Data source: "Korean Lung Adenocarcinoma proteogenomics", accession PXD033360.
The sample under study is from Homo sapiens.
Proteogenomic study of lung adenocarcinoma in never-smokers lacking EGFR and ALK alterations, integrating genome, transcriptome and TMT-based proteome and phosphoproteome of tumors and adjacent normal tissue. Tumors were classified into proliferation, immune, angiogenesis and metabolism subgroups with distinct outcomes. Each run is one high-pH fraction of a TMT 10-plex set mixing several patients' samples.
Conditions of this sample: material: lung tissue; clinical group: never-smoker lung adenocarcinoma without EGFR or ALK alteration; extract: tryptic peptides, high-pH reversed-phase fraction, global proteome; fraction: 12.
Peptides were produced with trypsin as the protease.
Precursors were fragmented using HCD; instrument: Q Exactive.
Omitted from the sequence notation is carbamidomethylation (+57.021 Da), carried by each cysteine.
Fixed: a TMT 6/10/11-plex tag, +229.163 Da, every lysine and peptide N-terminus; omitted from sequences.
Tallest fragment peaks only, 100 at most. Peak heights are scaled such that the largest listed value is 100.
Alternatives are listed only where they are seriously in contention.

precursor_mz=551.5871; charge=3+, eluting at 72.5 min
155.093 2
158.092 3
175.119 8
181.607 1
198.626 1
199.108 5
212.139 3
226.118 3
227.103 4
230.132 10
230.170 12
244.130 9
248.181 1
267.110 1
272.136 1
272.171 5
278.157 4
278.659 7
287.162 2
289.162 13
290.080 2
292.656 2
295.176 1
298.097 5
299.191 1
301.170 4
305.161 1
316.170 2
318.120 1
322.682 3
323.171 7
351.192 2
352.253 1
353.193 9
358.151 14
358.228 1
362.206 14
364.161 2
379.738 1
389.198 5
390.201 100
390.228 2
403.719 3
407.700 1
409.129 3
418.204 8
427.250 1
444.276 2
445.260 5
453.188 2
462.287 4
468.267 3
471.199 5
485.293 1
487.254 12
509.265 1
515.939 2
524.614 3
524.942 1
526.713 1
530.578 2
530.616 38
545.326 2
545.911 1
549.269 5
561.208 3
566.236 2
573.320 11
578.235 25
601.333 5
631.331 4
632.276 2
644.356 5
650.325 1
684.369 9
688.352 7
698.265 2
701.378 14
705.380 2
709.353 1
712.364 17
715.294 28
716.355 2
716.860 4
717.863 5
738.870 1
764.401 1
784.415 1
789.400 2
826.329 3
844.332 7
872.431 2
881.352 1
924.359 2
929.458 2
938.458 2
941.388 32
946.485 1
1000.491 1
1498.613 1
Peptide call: CPPQPEHCEGGR (99%)
PTMs: only the fixed ones
Calculated mass: 1651.7398 Da
Explained intensity: 60%
Bond coverage: 9 of 11
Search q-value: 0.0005
From protein: Serine protease HTRA1 (HTRA1, Q92743)
Location: 46-57
Taxon: Homo sapiens
Order not shown by the fragments: P3-Q4
Fragment matches:
m/z 175.119: y1+
m/z 289.162: y3+
m/z 418.204: y4+
m/z 578.235: y5+
m/z 715.294: y6+
m/z 358.151: y6++
m/z 844.332: y7+
m/z 941.388: y8+
m/z 471.199: y8++
m/z 632.276: y11++
m/z 390.201: b1+
m/z 487.254: b2+
m/z 712.364: b4+
m/z 938.458: b6+
m/z 158.092: y1-NH3+
m/z 272.136: y3-NH3+
m/z 561.208: y5-NH3+
m/z 698.265: y6-NH3+
m/z 826.329: y7-H2O+
m/z 924.359: y8-NH3+
m/z 526.713: y9-NH3++
m/z 362.206: a1+
m/z 684.369: a4+
m/z 545.911: p-NH3+++
m/z 199.108: PE-CO internal
m/z 226.118: PQ internal
m/z 227.103: PE internal
m/z 267.110: EH internal
m/z 290.080: CE internal
m/z 298.097: HC internal
m/z 323.171: PPQ internal
m/z 364.161: PEH internal
m/z 549.269: PPQPE internal
m/z 230.170: intact tag
Another precursor seems to contribute: GASQAGM[Oxidation]TGYGRPR/3 at m/z 551.95, with y2+ 272.171, b2+ 358.228, b3+ 445.260, y4+ 485.293, b4+ 573.320, b5+ 644.356, b6+ 701.378, y6+ 705.380